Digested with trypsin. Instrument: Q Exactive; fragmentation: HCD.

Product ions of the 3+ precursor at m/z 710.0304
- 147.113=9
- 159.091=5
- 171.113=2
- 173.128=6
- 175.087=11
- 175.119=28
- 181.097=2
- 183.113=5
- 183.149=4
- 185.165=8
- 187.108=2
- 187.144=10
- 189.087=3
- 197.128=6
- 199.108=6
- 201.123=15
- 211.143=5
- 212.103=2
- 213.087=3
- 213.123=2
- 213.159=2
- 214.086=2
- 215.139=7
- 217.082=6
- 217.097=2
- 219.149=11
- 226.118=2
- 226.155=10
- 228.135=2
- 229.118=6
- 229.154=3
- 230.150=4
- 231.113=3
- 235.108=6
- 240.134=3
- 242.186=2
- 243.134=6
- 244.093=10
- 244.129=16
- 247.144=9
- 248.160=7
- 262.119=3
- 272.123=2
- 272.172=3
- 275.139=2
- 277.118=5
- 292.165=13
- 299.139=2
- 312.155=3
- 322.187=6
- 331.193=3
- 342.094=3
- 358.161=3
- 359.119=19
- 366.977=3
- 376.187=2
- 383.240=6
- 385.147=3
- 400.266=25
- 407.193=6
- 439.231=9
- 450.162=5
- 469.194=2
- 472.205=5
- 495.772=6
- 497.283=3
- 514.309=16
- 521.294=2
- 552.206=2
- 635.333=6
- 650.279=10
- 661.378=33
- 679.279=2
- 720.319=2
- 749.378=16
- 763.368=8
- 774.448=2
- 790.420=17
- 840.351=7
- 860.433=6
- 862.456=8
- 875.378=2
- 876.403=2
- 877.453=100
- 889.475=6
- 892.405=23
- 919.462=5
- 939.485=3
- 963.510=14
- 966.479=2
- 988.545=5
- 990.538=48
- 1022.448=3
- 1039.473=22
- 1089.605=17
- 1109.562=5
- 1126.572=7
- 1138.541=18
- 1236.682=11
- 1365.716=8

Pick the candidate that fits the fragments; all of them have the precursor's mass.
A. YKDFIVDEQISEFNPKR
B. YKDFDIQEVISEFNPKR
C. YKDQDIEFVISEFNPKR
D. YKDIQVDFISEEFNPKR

The answer is YKDQDIEFVISEFNPKR, option C. Matched b and y ion counts: 13 for A, 15 for B, 20 for C and 9 for D.

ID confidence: 99%
Explained peaks: y1 at 175.119, y3 at 400.266, y4 at 514.309, y5 at 661.378, y5++ at 331.193, y6 at 790.420, y7 at 877.453, y7++ at 439.231, y8 at 990.538, y8++ at 495.772, y9 at 1089.605, y10 at 1236.682, y11 at 1365.716, b2 at 292.165, b3 at 407.193, b5 at 650.279, b6 at 763.368, b7 at 892.405, b8 at 1039.473, b9 at 1138.541, y3-NH3 at 383.240, y4-NH3 at 497.283, y7-NH3 at 860.433, b2-NH3 at 275.139, b7-NH3 at 875.378, b8-NH3 at 1022.448, int. IS-CO at 173.128, int. IS-H2O at 183.113, int. VI-CO at 185.165, int. SE-CO at 189.087, int. IS at 201.123, int. NP at 212.103, int. VI at 213.159, int. IE-CO at 215.139, int. SE at 217.082, int. FV-CO at 219.149, int. PK at 226.155, int. DI at 229.118, int. IE at 243.134, int. DQ at 244.093, int. KD at 244.129, int. FV at 247.144, int. FN at 262.119, int. EF at 277.118, int. DIE at 358.161, int. DQD at 359.119, int. EFV at 376.187, int. DQDI at 472.205